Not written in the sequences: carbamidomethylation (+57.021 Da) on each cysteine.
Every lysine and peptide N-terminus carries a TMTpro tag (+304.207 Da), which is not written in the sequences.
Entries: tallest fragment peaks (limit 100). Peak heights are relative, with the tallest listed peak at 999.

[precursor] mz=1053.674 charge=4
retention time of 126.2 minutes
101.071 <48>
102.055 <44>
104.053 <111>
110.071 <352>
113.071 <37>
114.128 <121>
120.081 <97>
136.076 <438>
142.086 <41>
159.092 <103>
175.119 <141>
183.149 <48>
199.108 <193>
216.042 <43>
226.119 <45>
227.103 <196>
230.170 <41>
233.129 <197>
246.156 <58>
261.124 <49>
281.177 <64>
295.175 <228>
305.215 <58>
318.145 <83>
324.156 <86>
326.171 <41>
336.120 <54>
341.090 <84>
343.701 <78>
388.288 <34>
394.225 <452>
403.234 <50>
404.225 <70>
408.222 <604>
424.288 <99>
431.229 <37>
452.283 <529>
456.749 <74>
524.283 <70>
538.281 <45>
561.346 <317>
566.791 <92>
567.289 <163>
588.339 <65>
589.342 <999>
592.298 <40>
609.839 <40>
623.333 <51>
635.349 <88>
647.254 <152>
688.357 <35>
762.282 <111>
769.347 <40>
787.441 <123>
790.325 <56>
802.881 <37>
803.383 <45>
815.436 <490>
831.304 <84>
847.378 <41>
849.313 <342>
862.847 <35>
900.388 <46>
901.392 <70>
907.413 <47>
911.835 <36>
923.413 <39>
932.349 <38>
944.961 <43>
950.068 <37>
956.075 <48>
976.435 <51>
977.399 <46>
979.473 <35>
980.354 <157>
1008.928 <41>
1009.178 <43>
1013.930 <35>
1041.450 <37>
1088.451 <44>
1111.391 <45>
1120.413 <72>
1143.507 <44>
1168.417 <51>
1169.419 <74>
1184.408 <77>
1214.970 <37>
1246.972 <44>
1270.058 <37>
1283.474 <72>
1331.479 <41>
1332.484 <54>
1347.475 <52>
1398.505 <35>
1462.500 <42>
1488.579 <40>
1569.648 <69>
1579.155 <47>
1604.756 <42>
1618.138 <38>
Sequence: FHPEPYGLEDDQRSMGY(ph)DDLDYGM(ox)MSDY(ph)GTAR
Match probability: 0.45
Alternative assignments: FHPEPYGLEDDQRS(ph)MGYDDLDYGM(ox)MSDY(ph)GTAR, 0.45; FHPEPYGLEDDQRS(ph)M(ox)GYDDLDYGMMSDY(ph)GTAR, 0.10
Protein match: Catenin delta-1 (CTNND1, O60716)
Residues: 275-306
Species: Homo sapiens
Observed mass: 4210.667 Da
Ion assignments, taking the likeliest candidate: 101.071 is Q immonium | 102.055 is E immonium | 104.053 is M immonium | 110.071 is H immonium | 120.081 is F immonium | 136.076 is Y immonium | 175.119 is y1 | 199.108 is int PE-CO | 216.042 is Y(ph) immonium | 227.103 is int PE | 233.129 is int PY-CO | 246.156 is y2 | 261.124 is int PY | 295.175 is b2++ | 305.215 is cleaved tag | 318.145 is int PYG | 324.156 is int PEP | 336.120 is int DYG | 343.701 is b3++ | 404.225 is y4 | 408.222 is b4++ | 424.288 is a1 | 431.229 is int PYGL | 452.283 is b1 | 456.749 is b5++ | 538.281 is b6++ | 561.346 is a2 | 566.791 is b7++ | 589.342 is b2 | 623.333 is b8++ | 647.254 is y5 | 762.282 is y6 | 787.441 is a4 | 802.881 is b11++ | 803.383 is b11++ isotope | 815.436 is b4 | 831.304 is y7-H2O | 849.313 is y7 | 944.961 is b13++ | 979.473 is b14-H2O++ | 980.354 is y8 | 1120.413 is y10-CH4SO | 1184.408 is y10 | 1283.474 is y11-CH4SO | 1347.475 is y11 | 1398.505 is y12-CH4SO | 1462.500 is y12 | 1604.756 is b11

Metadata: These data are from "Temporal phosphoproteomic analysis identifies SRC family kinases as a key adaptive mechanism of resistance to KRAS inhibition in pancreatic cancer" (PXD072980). The sample is from Homo sapiens. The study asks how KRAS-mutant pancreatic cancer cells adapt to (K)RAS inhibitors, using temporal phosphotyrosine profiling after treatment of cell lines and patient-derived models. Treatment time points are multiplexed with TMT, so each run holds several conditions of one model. Conditions of this sample: strain: Panc 04.03; material: pancreatic cancer cells. Protease: trypsin. Precursors were fragmented using HCD; instrument: Orbitrap Exploris 480.